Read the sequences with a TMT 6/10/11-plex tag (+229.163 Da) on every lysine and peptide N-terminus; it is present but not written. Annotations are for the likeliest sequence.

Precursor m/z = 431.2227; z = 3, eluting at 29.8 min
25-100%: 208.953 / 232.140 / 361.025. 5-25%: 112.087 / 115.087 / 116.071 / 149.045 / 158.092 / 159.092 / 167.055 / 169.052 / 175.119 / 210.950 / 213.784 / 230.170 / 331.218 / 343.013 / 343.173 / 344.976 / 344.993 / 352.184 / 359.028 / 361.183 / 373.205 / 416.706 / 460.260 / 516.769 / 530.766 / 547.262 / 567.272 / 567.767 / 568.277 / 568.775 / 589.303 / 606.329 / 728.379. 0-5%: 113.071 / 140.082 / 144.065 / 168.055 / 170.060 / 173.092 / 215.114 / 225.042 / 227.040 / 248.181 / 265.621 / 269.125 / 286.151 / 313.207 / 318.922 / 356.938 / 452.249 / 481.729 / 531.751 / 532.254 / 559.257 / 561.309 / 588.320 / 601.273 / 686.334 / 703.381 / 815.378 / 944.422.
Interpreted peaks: 232.140 -> y2; 159.092 -> Imm-W; 460.260 -> b2; 547.262 -> y4; 416.706 -> y6^2; 361.183 -> y3; 175.119 -> y1; 112.087 -> Imm-R-17; 331.218 -> b1; 158.092 -> y1-17; 352.184 -> y5^2; 230.170 -> cleaved tag; 373.205 -> b4^2; 343.173 -> y3-18; 589.303 -> b3; 728.379 -> b4-17; 530.766 -> b6^2; 944.422 -> y7-17; 265.621 -> y4-17^2; 215.114 -> y2-17; 815.378 -> y6-17; 561.309 -> a3; 686.334 -> y5-17; 601.273 -> EERW internal
Peptide: TEERWEGR, 0.99
Formula: C52[13C]4H87N16[15N]O18
Calculated mass: 1290.6520 Da
Mass error: -4.4 ppm
Share of listed intensity explained: 41%
Backbone bonds with an ion: 7 of 7
Measured neutral mass: 1290.646 Da

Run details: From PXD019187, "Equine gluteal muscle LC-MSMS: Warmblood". The sample derives from Equus caballus. Recorded for this sample: strain: Warmblood; material: gluteus medius muscle; mixed groups: myofibrillar myopathy and control horses in one TMT10 set; extract: RIPA buffer protein extract, tryptic peptides. Digestion protease: trypsin. Acquisition was done on Q Exactive HF.